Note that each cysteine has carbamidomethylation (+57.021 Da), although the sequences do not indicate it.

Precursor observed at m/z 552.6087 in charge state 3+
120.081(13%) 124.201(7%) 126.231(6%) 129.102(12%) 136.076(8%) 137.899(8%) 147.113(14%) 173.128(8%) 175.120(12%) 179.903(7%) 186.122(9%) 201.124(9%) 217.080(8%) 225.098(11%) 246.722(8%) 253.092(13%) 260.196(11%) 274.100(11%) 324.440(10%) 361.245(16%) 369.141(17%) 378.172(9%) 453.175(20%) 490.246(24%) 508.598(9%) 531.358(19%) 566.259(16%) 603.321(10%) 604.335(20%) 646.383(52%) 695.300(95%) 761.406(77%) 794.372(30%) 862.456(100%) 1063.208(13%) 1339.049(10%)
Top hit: N(deam)HAELEVTDDAVTLK [very high, 98%]
Mods: deamidation on N1; Chemical formula: C70H114N18O28; Calculated mass: 1654.8050 Da; Error: -0.4 ppm; Explained intensity: 69%; Bond coverage: 11 of 14; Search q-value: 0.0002; Observed mass: 1654.804 Da
Fragment annotation: 862.456 is y8 | 695.300 is b6 | 761.406 is y7 | 646.383 is y6 | 794.372 is b7 | 453.175 is b4 | 531.358 is y5 | 566.259 is b5 | 361.245 is y3 | 147.113 is y1 | 253.092 is b2 | 129.102 is y1-H2O | 260.196 is y2 | 225.098 is a2 | 201.124 is int VT | 173.128 is int VT-CO

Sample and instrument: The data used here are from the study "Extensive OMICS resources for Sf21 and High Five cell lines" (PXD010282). Organisms in this study: Spodoptera frugiperda and Trichoplusia ni. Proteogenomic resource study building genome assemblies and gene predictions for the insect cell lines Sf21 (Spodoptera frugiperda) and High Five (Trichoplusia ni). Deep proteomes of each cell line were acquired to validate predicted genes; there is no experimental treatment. The sample: strain: High Five; material: cells; extract: tryptic peptides, high pH reversed-phase prefractionated; method: MaxQuant Andromeda peak list, HCD FTMS. Protein digestion was performed with trypsin. Where isotope peaks gave a fragment's charge, it was converted to its singly charged m/z.